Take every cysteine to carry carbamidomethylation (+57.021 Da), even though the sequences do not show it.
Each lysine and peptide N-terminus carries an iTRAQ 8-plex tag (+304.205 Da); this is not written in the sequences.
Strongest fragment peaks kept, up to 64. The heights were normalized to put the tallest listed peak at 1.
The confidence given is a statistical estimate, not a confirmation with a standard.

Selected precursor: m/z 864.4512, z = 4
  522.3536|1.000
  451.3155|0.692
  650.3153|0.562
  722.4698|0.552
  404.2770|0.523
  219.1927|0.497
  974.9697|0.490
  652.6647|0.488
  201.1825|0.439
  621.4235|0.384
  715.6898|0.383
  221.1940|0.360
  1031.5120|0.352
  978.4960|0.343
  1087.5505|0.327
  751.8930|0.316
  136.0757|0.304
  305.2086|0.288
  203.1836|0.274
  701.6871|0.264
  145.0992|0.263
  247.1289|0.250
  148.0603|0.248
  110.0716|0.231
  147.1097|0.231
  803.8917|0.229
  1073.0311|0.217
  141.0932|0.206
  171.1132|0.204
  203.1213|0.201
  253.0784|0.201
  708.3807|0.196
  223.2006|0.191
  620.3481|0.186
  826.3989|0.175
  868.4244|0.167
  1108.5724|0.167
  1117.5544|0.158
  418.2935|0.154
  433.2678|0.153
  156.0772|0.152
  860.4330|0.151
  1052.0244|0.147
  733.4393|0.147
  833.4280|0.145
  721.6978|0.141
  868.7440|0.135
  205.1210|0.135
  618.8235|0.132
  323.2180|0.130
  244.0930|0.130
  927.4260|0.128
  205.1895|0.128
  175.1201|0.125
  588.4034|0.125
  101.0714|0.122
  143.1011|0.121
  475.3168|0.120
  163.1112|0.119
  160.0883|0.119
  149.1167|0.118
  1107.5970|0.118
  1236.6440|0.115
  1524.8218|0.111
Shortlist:
- QAEAELAEAHDHINDITAQNGSLTVAK | 0.90
Formula: C133[13C]14H240N42[15N]2O51
Calculated mass: 3453.7949 Da
Protein match: Paramyosin (C7M84_008709, A0A3R7M4R5)
Order not fixed by the main ion series: A2-E5, L6-H12, N14-D15, Q19-L23
Fragment assignments:
  101.0714 imm Q
  110.0716 imm H
  433.2678 b1
  451.3155 y1
  522.3536 y2
  621.4235 y3
  650.3153 b15(3+)
  721.6978 b17(3+)
  722.4698 y4
  803.8917 b12(2+)
  833.4280 b5
  860.4330 b13(2+)
  974.9697 b15(2+)
  978.4960 b25(3+)
  1031.5120 b16(2+)
  1073.0311 b17-H2O(2+)
  1117.5544 b18(2+)

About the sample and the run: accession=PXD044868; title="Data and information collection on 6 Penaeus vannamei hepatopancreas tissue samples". Derived from Penaeus vannamei. The sample: material: hepatopancreas; treatment: white spot syndrome virus infection; time: 12 h post infection. Protein digestion was performed with trypsin. Acquisition was done on Q Exactive HF.